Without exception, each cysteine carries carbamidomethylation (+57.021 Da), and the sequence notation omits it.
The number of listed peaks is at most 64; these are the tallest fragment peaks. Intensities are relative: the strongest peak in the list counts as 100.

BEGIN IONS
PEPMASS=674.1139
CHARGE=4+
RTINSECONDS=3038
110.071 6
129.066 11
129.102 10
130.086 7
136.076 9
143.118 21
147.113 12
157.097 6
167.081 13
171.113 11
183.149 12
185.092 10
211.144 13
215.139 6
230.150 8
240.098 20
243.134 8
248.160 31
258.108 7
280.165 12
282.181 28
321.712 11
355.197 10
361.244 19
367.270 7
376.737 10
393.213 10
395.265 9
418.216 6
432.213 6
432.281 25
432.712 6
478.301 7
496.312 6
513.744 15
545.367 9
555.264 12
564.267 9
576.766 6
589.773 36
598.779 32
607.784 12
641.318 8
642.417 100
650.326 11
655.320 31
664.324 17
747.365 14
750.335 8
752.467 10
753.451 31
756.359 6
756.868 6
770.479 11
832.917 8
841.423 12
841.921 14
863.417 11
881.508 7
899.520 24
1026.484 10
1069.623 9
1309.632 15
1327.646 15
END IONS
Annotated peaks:
y6 642.417
b11-H2O++ 598.779
b12-H2O++ 655.320
y2 248.160
y7-NH3 753.451
internal PLA 282.181
y4 432.281
y8 899.520
internal LG-CO 143.118
internal EQ-H2O 240.098
y3 361.244
b12++ 664.324
b9++ 513.744
b12-H2O 1309.632
b12 1327.646
b14-H2O++ 747.365
b16++ isotope 841.921
internal LP 211.144
internal PS-H2O 167.081
b16++ 841.423
internal LP-CO 183.149
b10-H2O++ 555.264
b11++ 607.784
y1 147.113
y6++ 321.712
b8 863.417
y7 770.479
internal LG 171.113
internal PS 185.092
internal PSLG 355.197
b9 1026.484
y1-H2O 129.102
y7-H2O 752.467
y7-H2O++ 376.737
internal PLAL 395.265
y10 1069.623
imm Y 136.076
y5 545.367
b10++ 564.267
y2-H2O 230.150
b7 750.335
internal LE 243.134
internal EQ 258.108
y1-NH3 130.086
y8-H2O 881.508
internal PS-CO 157.097
internal LT 215.139
internal PLALT 496.312
b8++ isotope 432.712
imm H 110.071
b8++ 432.213
Suggested sequence: MSLHGSHLYTSLPSLGLEQPLALTK, probability 0.99
Precursor error: +0.2 ppm
Explained intensity: 85%
Cleavages seen: 16 of 24
Source protein: Transcription cofactor vestigial-like protein 4 (VGLL4, Q14135)
Order not shown by the fragments: M1-H7, P13-L15

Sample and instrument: The sample comes from Homo sapiens. For these spectra the fragmentation method was HCD.